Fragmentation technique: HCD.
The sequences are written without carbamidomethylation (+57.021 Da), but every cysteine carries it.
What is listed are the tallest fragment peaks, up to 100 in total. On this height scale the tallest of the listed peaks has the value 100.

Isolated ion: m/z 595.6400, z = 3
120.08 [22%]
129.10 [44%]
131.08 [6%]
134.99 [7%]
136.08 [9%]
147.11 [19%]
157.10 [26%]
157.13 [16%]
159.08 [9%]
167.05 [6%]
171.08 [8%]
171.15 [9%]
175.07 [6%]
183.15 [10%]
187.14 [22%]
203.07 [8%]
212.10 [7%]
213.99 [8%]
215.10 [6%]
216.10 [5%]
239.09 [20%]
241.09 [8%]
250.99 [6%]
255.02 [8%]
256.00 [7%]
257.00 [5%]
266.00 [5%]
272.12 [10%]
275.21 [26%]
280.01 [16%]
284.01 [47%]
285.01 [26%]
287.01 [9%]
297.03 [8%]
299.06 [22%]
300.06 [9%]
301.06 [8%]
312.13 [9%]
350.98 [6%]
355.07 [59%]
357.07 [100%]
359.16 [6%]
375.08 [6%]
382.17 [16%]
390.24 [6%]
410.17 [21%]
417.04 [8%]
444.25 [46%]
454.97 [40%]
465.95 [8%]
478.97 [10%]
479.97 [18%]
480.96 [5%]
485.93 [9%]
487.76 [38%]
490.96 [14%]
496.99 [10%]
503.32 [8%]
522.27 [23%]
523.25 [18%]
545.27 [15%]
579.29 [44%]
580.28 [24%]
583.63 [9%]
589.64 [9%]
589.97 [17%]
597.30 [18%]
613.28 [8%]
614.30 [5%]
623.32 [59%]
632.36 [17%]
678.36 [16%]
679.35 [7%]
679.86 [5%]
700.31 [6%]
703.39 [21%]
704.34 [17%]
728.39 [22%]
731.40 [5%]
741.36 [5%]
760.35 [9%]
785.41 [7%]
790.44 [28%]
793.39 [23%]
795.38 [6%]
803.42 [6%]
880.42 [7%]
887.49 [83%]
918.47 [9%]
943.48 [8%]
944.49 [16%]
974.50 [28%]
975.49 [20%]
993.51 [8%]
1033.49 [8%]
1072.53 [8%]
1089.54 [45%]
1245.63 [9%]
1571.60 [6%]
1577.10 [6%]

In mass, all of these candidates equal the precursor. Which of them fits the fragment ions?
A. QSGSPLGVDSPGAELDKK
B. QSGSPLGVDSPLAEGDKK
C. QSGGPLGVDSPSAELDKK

QSGGPLGVDSPSAELDKK, choice C. Totals of matched b and y ions: 9 for A, 6 for B and 20 for C.

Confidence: 0.99
Peak assignments: y1 +K 147.11; y2 +K 275.21; y3 +D 390.24; y4 +L 503.32; y5 +E 632.36; y6 +A 703.39; y7 +S 790.44; y8 +P 887.49; y8 2+ 444.25; y9 +S 974.50; y9 2+ 487.76; y10 +D 1089.54; y10 2+ 545.27; y12 +GV 1245.63; y12 2+ 623.32; y13 2+ +L 679.86; y14 2+ +P 728.39; y16 2+ +GG 785.41; b2 +QS 216.10; b7 597.30; y1-H2O 129.10; y10-NH3 1072.53; b4-H2O 312.13; b5-NH3 410.17; b6-H2O 522.27; b6-NH3 523.25; b7-H2O 579.29; b7-NH3 580.28; b8-H2O 678.36; b8-NH3 679.35; b9-H2O 793.39; b10-H2O 880.42; prec-H2O 3+ 589.64; prec-NH3 3+ 589.97; SA-CO internal 131.08; GV internal 157.10; SA internal 159.08; DS-CO internal 175.07; DS internal 203.07; GGP internal 212.10; VD internal 215.10; GVD internal 272.12; GVDS internal 359.16; PSAELD internal 613.28